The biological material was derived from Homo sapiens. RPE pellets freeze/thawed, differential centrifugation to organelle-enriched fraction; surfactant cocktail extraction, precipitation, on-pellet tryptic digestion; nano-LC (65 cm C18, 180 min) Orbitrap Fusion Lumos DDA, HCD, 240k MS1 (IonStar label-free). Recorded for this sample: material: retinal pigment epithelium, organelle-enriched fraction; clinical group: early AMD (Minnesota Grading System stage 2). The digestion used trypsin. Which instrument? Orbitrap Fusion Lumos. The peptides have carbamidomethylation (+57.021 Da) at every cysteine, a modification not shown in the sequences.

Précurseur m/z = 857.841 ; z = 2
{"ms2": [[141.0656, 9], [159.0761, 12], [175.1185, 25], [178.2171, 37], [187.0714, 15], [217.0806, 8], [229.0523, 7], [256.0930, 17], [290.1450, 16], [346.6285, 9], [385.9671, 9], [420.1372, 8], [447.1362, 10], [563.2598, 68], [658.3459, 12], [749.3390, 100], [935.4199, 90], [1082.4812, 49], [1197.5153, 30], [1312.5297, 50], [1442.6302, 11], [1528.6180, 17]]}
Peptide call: GESEDDFWWCIDR - 0.99
Formula: C75H99N19O26S
Calculated monoisotopic mass: 1713.6729 Da
Explained intensity: 83%
Cleavages seen: 9 of 12
Ion assignments:
159.08	a2
175.12	y1
187.07	b2
217.08	int(ES)
256.09	b3-H2O
290.15	y2
447.14	int(SEDD)
563.26	y4
749.34	y5
935.42	y6
1082.48	y7
1197.52	y8
1312.53	y9
1528.62	y11